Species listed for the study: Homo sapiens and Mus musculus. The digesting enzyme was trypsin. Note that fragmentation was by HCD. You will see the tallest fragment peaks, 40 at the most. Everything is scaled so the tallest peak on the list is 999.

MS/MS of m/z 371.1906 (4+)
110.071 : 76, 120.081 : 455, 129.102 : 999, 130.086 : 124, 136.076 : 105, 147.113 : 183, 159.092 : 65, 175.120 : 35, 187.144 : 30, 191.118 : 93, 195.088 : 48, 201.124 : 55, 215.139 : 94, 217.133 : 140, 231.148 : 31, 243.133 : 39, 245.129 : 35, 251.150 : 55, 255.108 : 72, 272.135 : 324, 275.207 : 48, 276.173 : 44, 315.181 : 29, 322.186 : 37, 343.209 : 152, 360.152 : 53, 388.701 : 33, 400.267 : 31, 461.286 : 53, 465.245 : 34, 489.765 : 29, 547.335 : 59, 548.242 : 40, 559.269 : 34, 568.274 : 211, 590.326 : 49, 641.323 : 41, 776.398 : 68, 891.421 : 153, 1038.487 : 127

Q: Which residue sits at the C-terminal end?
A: It is lysine (K).

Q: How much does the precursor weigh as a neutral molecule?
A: From (m/z − 1.00728) × 4 we get 1480.733 Da.

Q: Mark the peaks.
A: 147.113 = y1+ | 275.207 = y2+ | 461.286 = y3+ | 231.148 = y3++ | 590.326 = y4+ | 776.398 = y6+ | 388.701 = y6++ | 891.421 = y7+ | 1038.487 = y8+ | 568.274 = y9++ | 129.102 = y1-H2O+ | 130.086 = y1-NH3+ | 559.269 = y9-H2O++ | 191.118 = a2+ | 360.152 = internal PFD | 120.081 = F immonium | 159.092 = W immonium

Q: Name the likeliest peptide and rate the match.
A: AFKPFDGEEWKK
Confidence: almost certain

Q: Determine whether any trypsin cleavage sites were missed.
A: The count is 1, after K11.

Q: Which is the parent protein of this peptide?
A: Contactin-1 (CNTN1, Q12860, Homo sapiens), residues 745 to 756 (not unique: other genes encoding it, 1).

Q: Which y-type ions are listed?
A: y1, y2, y3, y4, y6, y7, y8 and y9.